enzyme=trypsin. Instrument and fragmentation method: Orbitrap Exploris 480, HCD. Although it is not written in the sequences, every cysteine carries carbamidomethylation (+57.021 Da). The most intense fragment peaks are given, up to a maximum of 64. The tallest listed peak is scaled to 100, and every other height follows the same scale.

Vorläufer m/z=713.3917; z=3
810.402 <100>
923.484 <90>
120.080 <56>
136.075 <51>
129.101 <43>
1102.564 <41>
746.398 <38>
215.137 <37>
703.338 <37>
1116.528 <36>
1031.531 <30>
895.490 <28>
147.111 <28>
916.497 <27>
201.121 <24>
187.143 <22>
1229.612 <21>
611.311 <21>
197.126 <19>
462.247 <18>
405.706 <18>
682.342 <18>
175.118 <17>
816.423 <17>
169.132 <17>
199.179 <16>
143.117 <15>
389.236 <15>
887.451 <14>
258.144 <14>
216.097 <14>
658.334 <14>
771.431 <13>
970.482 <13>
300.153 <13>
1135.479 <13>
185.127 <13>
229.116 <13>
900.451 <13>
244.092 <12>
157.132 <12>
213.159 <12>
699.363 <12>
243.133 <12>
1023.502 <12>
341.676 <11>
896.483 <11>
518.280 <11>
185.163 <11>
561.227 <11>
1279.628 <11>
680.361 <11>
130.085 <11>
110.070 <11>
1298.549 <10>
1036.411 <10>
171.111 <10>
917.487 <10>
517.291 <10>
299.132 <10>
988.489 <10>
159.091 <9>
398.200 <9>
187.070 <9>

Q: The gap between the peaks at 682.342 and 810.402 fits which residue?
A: The difference is 128.060, which corresponds to glutamine (Q), residue mass 128.059.

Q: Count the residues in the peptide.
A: Peptide length = 19 residues.

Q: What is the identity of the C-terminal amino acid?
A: It is lysine (K).

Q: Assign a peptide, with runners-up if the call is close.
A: RPELDAQLIADGITQQLEK
Conf.: fairly confident

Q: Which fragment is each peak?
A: 147.111 y1, 389.236 y3, 517.291 y4, 746.398 y6, 916.497 y8, 1031.531 y9, 1102.564 y10, 611.311 b5, 682.342 b6, 341.676 b6²⁺, 810.402 b7, 405.706 b7²⁺, 923.484 b8, 462.247 b8²⁺, 129.101 y1-H2O, 130.085 y1-NH3, 258.144 y2-H2O, 895.490 a8, 244.092 int ADG, 300.153 int LDA

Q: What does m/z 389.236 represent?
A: That peak, m/z 389.236, is y3: the last 3 residues (LEK), charge 1+.

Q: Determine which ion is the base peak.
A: m/z 810.402 = b7; the first 7 residues (RPELDAQ), charge 1+.